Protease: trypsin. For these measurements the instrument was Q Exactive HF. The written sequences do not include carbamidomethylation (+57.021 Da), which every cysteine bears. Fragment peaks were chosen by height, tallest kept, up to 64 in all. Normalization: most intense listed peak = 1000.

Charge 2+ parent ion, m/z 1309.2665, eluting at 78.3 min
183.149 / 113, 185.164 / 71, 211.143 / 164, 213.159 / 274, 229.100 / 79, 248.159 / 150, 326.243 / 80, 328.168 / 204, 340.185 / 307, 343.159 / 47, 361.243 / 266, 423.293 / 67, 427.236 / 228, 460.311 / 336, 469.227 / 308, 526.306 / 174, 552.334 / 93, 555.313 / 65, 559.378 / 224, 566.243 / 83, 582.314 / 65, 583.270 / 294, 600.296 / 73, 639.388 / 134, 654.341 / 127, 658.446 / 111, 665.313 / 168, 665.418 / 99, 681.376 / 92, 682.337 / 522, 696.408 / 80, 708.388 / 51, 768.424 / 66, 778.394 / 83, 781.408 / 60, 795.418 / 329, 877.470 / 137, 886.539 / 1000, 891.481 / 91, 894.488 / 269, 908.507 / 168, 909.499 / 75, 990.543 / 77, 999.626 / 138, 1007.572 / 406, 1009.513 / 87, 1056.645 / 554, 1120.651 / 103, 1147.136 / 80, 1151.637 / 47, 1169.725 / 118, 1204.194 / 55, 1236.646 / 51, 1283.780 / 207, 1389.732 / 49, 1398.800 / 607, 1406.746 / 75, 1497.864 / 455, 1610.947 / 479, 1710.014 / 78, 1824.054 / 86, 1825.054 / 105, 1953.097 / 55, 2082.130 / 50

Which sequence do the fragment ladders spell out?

In neutral form, the 2+ precursor at m/z 1309.2665 has a mass of 2616.518 Da.

y ladder, read from the C-terminal end, beginning with water plus a proton (19.018):
y2 248.159: +229.141 = perhaps K + T (order unknown)
y3 361.243: +113.084 = L/I
y4 460.311: +99.068 = V
y5 559.378: +99.067 = V
y6 658.446: +99.068 = V
y8 886.539: +228.093 = perhaps D + L/I, or E + V, or M + P, or N + N (order unknown)
y9 999.626: +113.087 = L/I
y10 1056.645: +57.019 = G
y11 1169.725: +113.080 = L/I
y12 1283.780: +114.055 = N
y13 1398.800: +115.020 = D
y14 1497.864: +99.064 = V
y15 1610.947: +113.083 = L/I
y16 1710.014: +99.067 = V
y17 1824.054: +114.040 = N
y18 1953.097: +129.043 = E
y19 2082.130: +129.033 = E
Going from the last y ion to the whole peptide (MH+): 535.40 = a stretch that the mass alone does not identify

b ions read from the N-terminal end; the starting point is a proton (1.007):
b2 213.159: +212.152 = perhaps L/I + V (order unknown)
b3 326.243: +113.084 = L/I
b4 423.293: +97.050 = P
b6 665.418: +242.125 = perhaps E + L/I, or K + N (order unknown)
b8 908.507: +243.089 = perhaps D + Q, or E + N, or G + W (order unknown)
b9 1007.572: +99.065 = V
b10 1120.651: +113.079 = L/I

b 423.293 plus y 2082.130 differs from the neutral mass plus two protons by 113.11 = L/I

Result: <212.152>LPLEENVLVDNLGL<228.093>VVVL<229.141>, incomplete where a mass is shown. Leu and Ile weigh the same, so both are written L.

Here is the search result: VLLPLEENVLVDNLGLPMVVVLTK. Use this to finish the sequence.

212.152 = VL (calculated 212.152)
228.093 = PM (calculated 228.093)
229.141 = TK (calculated 229.143)
Its calculated mass is 2616.518 Da, and the precursor gives 2616.518.

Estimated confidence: 99%
Fragment matches: y2 +TK (248.159); y3 +L (361.243); y4 +V (460.311); y5 +V (559.378); y6 +V (658.446); y8 +PM (886.539); y9 +L (999.626); y10 +G (1056.645); y11 +L (1169.725); y12 +N (1283.780); y13 +D (1398.800); y14 +V (1497.864); y15 +L (1610.947); y16 +V (1710.014); y17 +N (1824.054); y18 +E (1953.097); y19 +E (2082.130); b2 +VL (213.159); b3 +L (326.243); b4 +P (423.293); b6 +LE (665.418); b8 +EN (908.507); b9 +V (1007.572); b10 +L (1120.651); b8-NH3 (891.481); b9-NH3 (990.543); a2 (185.164); internal-LP-CO (183.149); internal-LP (211.143); internal-PM (229.100); internal-PMV (328.168); internal-PLE (340.185); internal-ENV (343.159); internal-PMVV (427.236); internal-PLEE (469.227); internal-PMVVV (526.306); internal-PLEEN (583.270); internal-PMVVVL (639.388); internal-PLEENV (682.337); y17 iso1 (1825.054)